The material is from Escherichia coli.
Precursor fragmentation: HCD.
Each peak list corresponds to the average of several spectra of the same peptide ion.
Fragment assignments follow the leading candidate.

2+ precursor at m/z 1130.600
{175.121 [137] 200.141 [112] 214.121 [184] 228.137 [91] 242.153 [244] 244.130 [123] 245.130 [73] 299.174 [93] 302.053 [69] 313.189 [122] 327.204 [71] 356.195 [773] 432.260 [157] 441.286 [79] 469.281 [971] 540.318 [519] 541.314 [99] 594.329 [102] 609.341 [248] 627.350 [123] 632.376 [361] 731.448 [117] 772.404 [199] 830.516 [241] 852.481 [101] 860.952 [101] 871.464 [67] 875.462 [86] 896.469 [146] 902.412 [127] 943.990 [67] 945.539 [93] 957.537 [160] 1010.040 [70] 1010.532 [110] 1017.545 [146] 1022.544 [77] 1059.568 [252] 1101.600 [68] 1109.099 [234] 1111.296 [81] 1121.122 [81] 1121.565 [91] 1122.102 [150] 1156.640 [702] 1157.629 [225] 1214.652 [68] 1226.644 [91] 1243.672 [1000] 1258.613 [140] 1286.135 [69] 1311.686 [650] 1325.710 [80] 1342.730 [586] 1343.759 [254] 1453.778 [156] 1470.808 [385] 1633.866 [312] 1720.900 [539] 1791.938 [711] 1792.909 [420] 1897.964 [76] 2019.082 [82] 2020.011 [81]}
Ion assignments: y(3) +REK 432.260, y(5) +SI 632.376, y(6) +V 731.448, y(7) +V 830.516, y(8) +D 945.539, y(10) +PN 1156.640, y(11) +S 1243.672, y(12) +V 1342.730, y(13) +Q 1470.808, y(14) +Y 1633.866, y(15) +S 1720.900, y(15)++ 860.952, y(16) +A 1791.938, y(16)++ 896.469, y(18) +NI 2019.082, y(18)++ 1010.040, b(2) +(carb)-VV 242.153, b(3) +N 356.195, b(4) +I 469.281, b(5) +A 540.318, b(6) +S 627.350, b(9) +YQV 1017.545, y(11)-NH3 1226.644, y(12)-NH3 1325.710, y(13)-NH3 1453.778, b(6)-H2O 609.341, b(7)-H2O 772.404, a(4) 441.286, precursor-NH3++ 1122.102, internal NI-CO 200.141, internal VN 214.121, internal NI 228.137, internal NIA 299.174, internal VNI 327.204, b(5) isotope 541.314, y(18)++ isotope 1010.532, y(10) isotope 1157.629
Call: (carb)-VVNIASYQVSPNDVVSIREK
Match confidence: 99%
Alternatives: nothing close
Modified residues: carbamylation on the N-terminus
Chemical formula: C98H162N28O33
Protein: Small ribosomal subunit protein uS4 (rpsD, P0A7V8)
Residues: 129-148
Residues whose order the peaks leave open: V1-V2, P11-N12, S16-I17, R18-K20